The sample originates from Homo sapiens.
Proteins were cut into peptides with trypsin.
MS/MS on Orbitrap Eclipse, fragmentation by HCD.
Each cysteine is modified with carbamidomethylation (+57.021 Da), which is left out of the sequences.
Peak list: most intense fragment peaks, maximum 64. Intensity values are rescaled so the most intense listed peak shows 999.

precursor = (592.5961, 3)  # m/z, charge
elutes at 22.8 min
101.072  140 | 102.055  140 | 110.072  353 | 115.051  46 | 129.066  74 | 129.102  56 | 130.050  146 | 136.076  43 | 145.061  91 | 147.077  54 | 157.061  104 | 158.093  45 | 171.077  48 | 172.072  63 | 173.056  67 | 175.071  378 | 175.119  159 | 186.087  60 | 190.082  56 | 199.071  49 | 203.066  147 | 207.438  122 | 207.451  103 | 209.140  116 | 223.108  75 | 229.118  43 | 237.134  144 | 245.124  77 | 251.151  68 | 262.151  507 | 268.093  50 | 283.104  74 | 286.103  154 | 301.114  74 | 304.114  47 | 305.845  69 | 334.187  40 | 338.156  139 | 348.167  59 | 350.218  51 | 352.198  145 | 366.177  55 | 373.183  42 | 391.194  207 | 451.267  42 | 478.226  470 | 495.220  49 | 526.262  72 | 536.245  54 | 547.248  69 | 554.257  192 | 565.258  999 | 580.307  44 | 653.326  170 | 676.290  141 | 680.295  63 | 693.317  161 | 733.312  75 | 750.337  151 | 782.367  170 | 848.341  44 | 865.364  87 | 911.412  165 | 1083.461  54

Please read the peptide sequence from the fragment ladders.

Precursor record: m/z 592.5961 | charge 3+ | neutral mass 1774.766 Da.

Stepping through the y ions from the C-terminus, beginning from water plus a proton (19.018):
y1 175.119: +156.101 = R
y2 262.151: +87.032 = S
y3 391.194: +129.043 = E
y4 478.226: +87.032 = S
y5 565.258: +87.032 = S
y6 693.317: +128.059 = Q
y7 750.337: +57.020 = G
y8 865.364: +115.027 = a mass that would fit D
Delta mass, final y ion to intact peptide (MH+): 910.41 = a gap (residues unknown)

In the b series, reading runs from the N-terminus and begins at a proton (1.007):
b2 203.066: +202.059 = possibly A + M, or D + S (order not shown)
b3 304.114: +101.048 = T
b5 554.257: +250.143 = possibly H + L/I (order not shown)
b6 653.326: +99.069 = V
b7 782.367: +129.041 = E
b8 911.412: +129.045 = E
b10 1083.461: +172.049 = possibly D + G (order not shown)

These singly charged ions give only part of the sequence: [gap 202.059]T[gap 250.143]VEE[gap 115.027]GQSSESR.

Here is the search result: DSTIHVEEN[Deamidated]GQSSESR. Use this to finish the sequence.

- DS: calculated 202.059, observed 202.059
- IH: calculated 250.143, observed 250.143
- N[Deamidated]: calculated 115.027, observed 115.027
The whole peptide comes to 1774.761 Da, against 1774.766 measured.

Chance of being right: 99%
Peaks accounted for: 101.072 imm. Q; 102.055 imm. E; 110.072 imm. H; 145.061 N[Deamidated]G-CO internal; 158.093 y1-NH3; 173.056 N[Deamidated]G internal; 175.071 a2; 175.119 y1; 186.087 GQ internal; 203.066 b2; 209.140 HV-CO internal; 229.118 VE internal; 237.134 HV internal; 245.124 y2-NH3; 251.151 IH internal; 262.151 y2; 286.103 b3-H2O; 301.114 N[Deamidated]GQ internal; 304.114 b3; 334.187 TIH-H2O internal; 338.156 y6-H2O 2+; 348.167 HVE-H2O internal; 350.218 IHV internal; 352.198 TIH internal; 366.177 HVE internal; 373.183 y3-H2O; 391.194 y3; 451.267 TIHV internal; 478.226 y4; 495.220 HVEE internal; 526.262 a5; 536.245 b5-H2O; 547.248 y5-H2O; 554.257 b5; 565.258 y5; 653.326 b6; 676.290 y6-NH3; 680.295 y12 2+; 693.317 y6; 733.312 y7-NH3; 750.337 y7; 782.367 b7; 848.341 y8-NH3; 865.364 y8; 911.412 b8; 1083.461 b10